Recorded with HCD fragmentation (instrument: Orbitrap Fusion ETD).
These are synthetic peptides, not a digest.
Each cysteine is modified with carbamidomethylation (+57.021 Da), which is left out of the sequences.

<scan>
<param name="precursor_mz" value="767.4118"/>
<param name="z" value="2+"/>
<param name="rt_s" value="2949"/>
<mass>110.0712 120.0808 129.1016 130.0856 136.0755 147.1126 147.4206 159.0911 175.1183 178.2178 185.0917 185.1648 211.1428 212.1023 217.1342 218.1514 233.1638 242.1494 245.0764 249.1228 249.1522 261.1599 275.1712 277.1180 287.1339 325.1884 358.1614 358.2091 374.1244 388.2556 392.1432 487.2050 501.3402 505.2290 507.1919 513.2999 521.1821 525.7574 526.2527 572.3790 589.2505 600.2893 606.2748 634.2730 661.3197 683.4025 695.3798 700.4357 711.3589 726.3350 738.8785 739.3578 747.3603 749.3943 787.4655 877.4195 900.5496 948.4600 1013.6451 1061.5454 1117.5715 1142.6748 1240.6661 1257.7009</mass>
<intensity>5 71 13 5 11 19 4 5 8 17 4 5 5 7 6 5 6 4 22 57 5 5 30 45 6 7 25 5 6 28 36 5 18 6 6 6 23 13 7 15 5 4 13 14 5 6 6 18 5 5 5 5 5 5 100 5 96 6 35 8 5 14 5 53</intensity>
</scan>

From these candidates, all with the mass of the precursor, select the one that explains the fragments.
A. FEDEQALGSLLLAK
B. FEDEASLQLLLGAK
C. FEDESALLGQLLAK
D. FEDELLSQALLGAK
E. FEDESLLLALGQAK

D fits best. Matched ions (b and y): 8 for A, 11 for B, 9 for C, 17 for D and 9 for E.

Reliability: firm
Labelled peaks:
imm(F): 120.0808
y1-H2O+: 129.1016
y1-NH3+: 130.0856
y1+: 147.1126
y2+: 218.1514
int. LGA: 242.1494
int. ED: 245.0764
a2+: 249.1228
y3+: 275.1712
b2+: 277.1180
int. SQA: 287.1339
int. DEL: 358.1614
int. EDE: 374.1244
y4+: 388.2556
b3+: 392.1432
int. EDEL: 487.2050
y5+: 501.3402
b4+: 521.1821
y6+: 572.3790
a5+: 606.2748
b5+: 634.2730
y7-NH3+: 683.4025
y7+: 700.4357
b6+: 747.3603
y8+: 787.4655
y9+: 900.5496
y10+: 1013.6451
y11+: 1142.6748
y12-NH3+: 1240.6661
y12+: 1257.7009